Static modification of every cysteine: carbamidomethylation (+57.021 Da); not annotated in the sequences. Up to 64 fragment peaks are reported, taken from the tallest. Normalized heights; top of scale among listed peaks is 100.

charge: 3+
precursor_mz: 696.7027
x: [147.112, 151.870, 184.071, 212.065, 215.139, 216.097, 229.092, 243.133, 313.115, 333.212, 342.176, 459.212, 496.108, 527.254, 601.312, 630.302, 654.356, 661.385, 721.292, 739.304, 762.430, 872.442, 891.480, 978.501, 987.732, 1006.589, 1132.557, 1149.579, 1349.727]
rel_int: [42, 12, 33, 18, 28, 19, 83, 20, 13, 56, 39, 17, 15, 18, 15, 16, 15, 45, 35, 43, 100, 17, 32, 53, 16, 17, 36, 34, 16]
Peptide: NNIQGIVSLGNSETSQISVK, almost certain, 99%
Elemental formula: C87H150N26O33 | Bond coverage: 10 of 19 | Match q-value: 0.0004 | Organism: Flavobacterium johnsoniae | Order taken from the database: Q4-G5, I6-L9, G10-N11, S15-I17, S18-V19
Labelled peaks: 147.112 [y1], 212.065 [b2-17], 215.139 [y4-17(2+)], 216.097 [internal SQ], 229.092 [b2], 333.212 [y3], 342.176 [b3], 527.254 [b5], 661.385 [y6], 762.430 [y7], 891.480 [y8], 978.501 [y9], 1132.557 [y11-17], 1149.579 [y11]

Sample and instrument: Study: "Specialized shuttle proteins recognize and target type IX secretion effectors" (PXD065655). The sample analysed here came from Flavobacterium johnsoniae. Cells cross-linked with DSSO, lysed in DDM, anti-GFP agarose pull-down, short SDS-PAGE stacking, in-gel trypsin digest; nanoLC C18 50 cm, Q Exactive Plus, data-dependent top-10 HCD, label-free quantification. Conditions of this sample: strain: CJ1827 (streptomycin-resistant derivative of ATCC 17061); material: cell lysate; medium: Casitone Yeast Extract (CYE); extract: anti-GFP co-immunoprecipitation after DSSO cross-linking. Proteolysis was carried out with trypsin. The mass spectrometer used for acquisition was Q Exactive Plus. Charge deconvolution was applied to those fragments whose charge was readable.